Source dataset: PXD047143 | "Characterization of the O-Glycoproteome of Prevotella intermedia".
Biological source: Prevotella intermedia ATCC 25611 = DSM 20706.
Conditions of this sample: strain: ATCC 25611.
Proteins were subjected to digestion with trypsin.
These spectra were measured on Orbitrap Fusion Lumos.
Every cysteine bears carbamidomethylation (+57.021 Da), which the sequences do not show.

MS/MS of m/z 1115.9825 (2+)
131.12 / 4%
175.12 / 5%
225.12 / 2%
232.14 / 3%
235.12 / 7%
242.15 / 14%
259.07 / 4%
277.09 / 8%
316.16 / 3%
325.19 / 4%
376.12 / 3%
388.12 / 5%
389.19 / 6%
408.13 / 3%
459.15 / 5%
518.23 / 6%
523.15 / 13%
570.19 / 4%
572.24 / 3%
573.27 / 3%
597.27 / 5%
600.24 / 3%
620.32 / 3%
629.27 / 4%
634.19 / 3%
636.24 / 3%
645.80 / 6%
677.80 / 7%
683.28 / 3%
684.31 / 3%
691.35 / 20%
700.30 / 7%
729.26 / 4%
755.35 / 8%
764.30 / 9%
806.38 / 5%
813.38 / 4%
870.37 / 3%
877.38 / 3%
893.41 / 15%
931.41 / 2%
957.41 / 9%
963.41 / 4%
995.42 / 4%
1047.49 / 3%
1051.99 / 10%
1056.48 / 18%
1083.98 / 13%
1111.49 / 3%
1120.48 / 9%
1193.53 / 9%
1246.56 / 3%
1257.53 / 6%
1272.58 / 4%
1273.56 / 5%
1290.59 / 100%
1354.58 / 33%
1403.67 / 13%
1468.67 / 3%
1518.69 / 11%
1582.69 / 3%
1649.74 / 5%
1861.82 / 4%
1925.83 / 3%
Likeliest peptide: LQM[Oxidation]EMDLPHYSDANFTM[Oxidation]R - 0.99
Monoisotopic mass: 2229.9493 Da
Precursor error: +0.5 ppm
Share of listed intensity explained: 79%
Cleavages seen: 13 of 17
Measured neutral mass: 2229.950 Da
Annotated peaks: 175.12 -> y1 | 684.31 -> y5 | 755.35 -> y6 | 870.37 -> y7 | 957.41 -> y8 | 1120.48 -> y9 | 1257.53 -> y10 | 629.27 -> y10²⁺ | 1354.58 -> y11 | 677.80 -> y11²⁺ | 1582.69 -> y13 | 242.15 -> b2 | 389.19 -> b3 | 518.23 -> b4 | 764.30 -> b6 | 877.38 -> b7 | 1111.49 -> b9 | 620.32 -> y5-CH4SO | 691.35 -> y6-CH4SO | 806.38 -> y7-CH4SO | 893.41 -> y8-CH4SO | 1056.48 -> y9-CH4SO | 1193.53 -> y10-CH4SO | 597.27 -> y10-CH4SO²⁺ | 1290.59 -> y11-CH4SO | 645.80 -> y11-CH4SO²⁺ | 1403.67 -> y12-CH4SO | 1518.69 -> y13-CH4SO | 1649.74 -> y14-CH4SO | 225.12 -> b2-NH3 | 325.19 -> b3-CH4SO | 700.30 -> b6-CH4SO | 813.38 -> b7-CH4SO | 1047.49 -> b9-CH4SO | 1083.98 -> precursor-CH4SO²⁺ | 376.12 -> EMD internal | 408.13 -> M[Oxidation]EM internal | 523.15 -> M[Oxidation]EMD internal | 600.24 -> PHYSD internal